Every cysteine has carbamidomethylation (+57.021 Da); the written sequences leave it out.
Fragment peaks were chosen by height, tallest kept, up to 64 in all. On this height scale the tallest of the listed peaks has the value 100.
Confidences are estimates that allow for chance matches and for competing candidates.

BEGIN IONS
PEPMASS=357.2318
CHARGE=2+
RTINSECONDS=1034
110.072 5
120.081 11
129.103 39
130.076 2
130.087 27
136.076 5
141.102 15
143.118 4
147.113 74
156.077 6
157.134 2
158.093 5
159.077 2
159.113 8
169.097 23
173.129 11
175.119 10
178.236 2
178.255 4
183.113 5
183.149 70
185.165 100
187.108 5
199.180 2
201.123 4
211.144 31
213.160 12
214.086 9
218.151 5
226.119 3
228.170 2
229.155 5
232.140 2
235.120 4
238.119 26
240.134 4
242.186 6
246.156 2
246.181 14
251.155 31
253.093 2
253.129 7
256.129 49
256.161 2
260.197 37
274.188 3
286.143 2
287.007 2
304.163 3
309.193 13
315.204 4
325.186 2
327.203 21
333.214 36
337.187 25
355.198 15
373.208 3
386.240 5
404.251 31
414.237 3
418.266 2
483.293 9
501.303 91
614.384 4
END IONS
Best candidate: VLPASVK
Confidence in the match: 99%
Lower-ranked matches: none found
Chemical formula: C33H60N8O9; Calculated monoisotopic mass: 712.4483 Da; Precursor error: +1.0 ppm; Explained intensity: 75%; Observed mass: 712.449 Da
Marked peaks: 129.103 [y1-H2O], 130.087 [y1-NH3], 141.102 [int(PA-CO)], 147.113 [y1], 159.077 [int(AS)], 159.113 [int(SV-CO)], 169.097 [int(PA)], 183.149 [int(LP-CO)], 185.165 [a2], 187.108 [int(SV)], 211.144 [int(LP)], 213.160 [b2], 228.170 [y2-H2O], 229.155 [y2-NH3], 238.119 [int(PAS-H2O)], 246.181 [y2], 251.155 [y5^2], 256.129 [int(PAS)], 315.204 [y3-H2O], 333.214 [y3], 355.198 [int(PASV)], 386.240 [y4-H2O], 404.251 [y4], 483.293 [y5-H2O], 501.303 [y5], 614.384 [y6]

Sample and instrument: The biological material was derived from Moorella thermoacetica ATCC 39073. Recorded for this sample: strain: ATCC 39073. Protease used: trypsin. Instrument: Orbitrap Fusion Lumos (fragmentation by HCD).